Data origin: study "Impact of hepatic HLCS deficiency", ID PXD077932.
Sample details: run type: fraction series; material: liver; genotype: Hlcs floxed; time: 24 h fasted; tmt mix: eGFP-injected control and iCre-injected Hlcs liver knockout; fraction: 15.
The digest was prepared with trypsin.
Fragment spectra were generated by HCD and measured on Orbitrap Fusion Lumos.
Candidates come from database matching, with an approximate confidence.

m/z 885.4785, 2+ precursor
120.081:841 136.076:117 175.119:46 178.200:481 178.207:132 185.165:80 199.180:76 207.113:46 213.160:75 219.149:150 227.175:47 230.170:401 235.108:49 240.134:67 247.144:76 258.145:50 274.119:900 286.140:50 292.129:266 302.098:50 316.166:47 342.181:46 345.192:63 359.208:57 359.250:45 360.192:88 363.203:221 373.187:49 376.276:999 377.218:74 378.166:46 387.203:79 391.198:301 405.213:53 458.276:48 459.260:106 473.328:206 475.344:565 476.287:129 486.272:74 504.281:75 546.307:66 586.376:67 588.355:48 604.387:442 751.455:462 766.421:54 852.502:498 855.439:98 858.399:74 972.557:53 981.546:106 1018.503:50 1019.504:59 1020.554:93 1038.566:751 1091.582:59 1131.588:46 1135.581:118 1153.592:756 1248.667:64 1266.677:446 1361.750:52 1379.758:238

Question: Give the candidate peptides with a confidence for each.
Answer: GSFVLLDGETFEVK[+229.1629] - very strong

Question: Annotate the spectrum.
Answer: 120.08 = imm(F) | 185.17 = int VL-CO | 199.18 = int LL-CO | 207.11 = int SF-CO | 213.16 = int VL | 219.15 = int FV-CO | 227.18 = int LL | 230.17 = tag ion | 235.11 = int SF | 247.14 = int FV | 274.12 = b3-H2O | 286.14 = int LDG | 292.13 = b3 | 302.10 = int DGE | 359.25 = y1-NH3 | 363.20 = a4 | 373.19 = b4-H2O | 376.28 = y1 | 378.17 = int ETF | 391.20 = b4 | 475.34 = y2 | 476.29 = a5 | 486.27 = b5-H2O | 504.28 = b5 | 586.38 = y3-H2O | 604.39 = y3 | 751.46 = y4 | 852.50 = y5 | 981.55 = y6 | 1019.50 = b10 | 1020.55 = y7-H2O | 1038.57 = y7 | 1135.58 = y8-H2O | 1153.59 = y8 | 1248.67 = y9-H2O | 1266.68 = y9 | 1361.75 = y10-H2O | 1379.76 = y10

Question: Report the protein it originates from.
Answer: Selenium-binding protein 2 (Selenbp2, Q63836), residues 161 to 174 (not unique: other genes encoding it, 1).